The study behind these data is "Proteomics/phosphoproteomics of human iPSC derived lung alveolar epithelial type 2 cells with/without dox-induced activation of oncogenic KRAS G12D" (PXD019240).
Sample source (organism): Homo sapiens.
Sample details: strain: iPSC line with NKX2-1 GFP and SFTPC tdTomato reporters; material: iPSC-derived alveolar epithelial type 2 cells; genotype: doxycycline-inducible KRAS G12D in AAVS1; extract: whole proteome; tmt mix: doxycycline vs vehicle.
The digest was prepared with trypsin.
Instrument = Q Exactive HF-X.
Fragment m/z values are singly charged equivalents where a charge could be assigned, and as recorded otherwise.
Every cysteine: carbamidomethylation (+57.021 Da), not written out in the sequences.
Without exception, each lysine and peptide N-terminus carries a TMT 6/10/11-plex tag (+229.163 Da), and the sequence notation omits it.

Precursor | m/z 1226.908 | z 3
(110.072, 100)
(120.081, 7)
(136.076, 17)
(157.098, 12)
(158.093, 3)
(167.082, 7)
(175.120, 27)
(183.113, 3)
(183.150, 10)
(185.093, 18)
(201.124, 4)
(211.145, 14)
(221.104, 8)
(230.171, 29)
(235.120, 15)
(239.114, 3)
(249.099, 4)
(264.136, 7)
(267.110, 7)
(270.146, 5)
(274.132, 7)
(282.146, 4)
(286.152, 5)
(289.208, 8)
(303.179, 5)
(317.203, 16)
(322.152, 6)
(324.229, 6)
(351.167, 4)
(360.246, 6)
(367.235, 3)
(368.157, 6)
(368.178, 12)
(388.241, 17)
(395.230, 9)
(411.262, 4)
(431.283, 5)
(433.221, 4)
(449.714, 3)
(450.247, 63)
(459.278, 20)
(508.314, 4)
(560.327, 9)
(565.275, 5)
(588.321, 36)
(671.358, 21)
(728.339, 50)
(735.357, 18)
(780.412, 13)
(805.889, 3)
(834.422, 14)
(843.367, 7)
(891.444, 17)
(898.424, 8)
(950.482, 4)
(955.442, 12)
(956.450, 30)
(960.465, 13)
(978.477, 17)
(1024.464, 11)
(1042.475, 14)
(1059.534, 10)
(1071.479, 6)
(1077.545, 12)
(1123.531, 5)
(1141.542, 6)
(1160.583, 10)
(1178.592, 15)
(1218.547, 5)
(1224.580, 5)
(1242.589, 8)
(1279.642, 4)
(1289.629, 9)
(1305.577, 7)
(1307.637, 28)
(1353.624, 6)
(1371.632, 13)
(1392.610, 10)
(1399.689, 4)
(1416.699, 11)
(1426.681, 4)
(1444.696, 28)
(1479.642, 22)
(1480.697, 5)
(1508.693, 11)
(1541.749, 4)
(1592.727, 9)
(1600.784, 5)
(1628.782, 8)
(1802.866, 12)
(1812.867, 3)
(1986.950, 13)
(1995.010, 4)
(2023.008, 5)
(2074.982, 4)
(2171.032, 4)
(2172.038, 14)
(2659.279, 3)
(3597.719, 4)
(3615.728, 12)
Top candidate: SAAEM[Oxidation]YGSVTEHPSPSPLLSSSFDLDYDFQR
ID confidence: 99%
Elemental formula: C159[13C]4H241N38[15N]O56S
Explained intensity: 85%
Bond coverage: 27 of 30
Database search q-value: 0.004
Protein: Heterogeneous nuclear ribonucleoproteins C1/C2 (HNRNPC, P07910)
Organism: Homo sapiens
Measured neutral mass: 3677.702 Da
Order not fixed by the main ion series: P13-S14, P15-S16, P17-L18
Assignments:
y(1) 175.120
y(2) 303.179
y(3) 450.247
y(4) 565.275
y(5) 728.339
y(6) 843.367
y(7) 956.450
y(8) 1071.479
y(9) 1218.547
y(10) 1305.577
y(11) 1392.610
y(12) 1479.642
y(13) 1592.727
y(15) 1802.866
y(17) 1986.950
y(19) 2171.032
b(1) 317.203
b(2) 388.241
b(3) 459.278
b(4) 588.321
b(5) 735.357
b(6) 898.424
b(7) 955.442
b(8) 1042.475
b(9) 1141.542
b(10) 1242.589
b(11) 1371.632
b(12) 1508.693
y(1)-17 158.093
y(2)-17 286.152
y(3)-17 433.221
b(5)-64 671.358
b(6)-64 834.422
b(7)-64 891.444
b(8)-64 978.477
b(8)-18 1024.464
b(9)-64 1077.545
b(9)-18 1123.531
b(10)-64 1178.592
b(10)-18 1224.580
b(11)-64 1307.637
b(11)-18 1353.624
b(12)-64 1444.696
b(13)-64 1541.749
b(14)-64 1628.782
b(16)-64 1812.867
b(18)-64 2023.008
b(24)-64 2659.279
a(1) 289.208
a(2) 360.246
a(3) 431.283
a(4) 560.327
a(12) 1480.697
int(PS-28) 157.098
int(PS-18) 167.082
int(VT-18) 183.113
int(PL-28) 183.150
int(PS) 185.093
int(VT) 201.124
int(PL) 211.145
int(HP) 235.120
int(EH-28) 239.114
int(EH-18) 249.099
int(PSP-18) 264.136
int(EH) 267.110
int(PSP) 282.146
int(HPS) 322.152
int(PLL) 324.229
int(TEH) 368.157
int(PSPL) 395.230
int(SPLL) 411.262
int(PSPLL) 508.314
imm H 110.072
imm F 120.081
imm Y 136.076
tag ion 230.171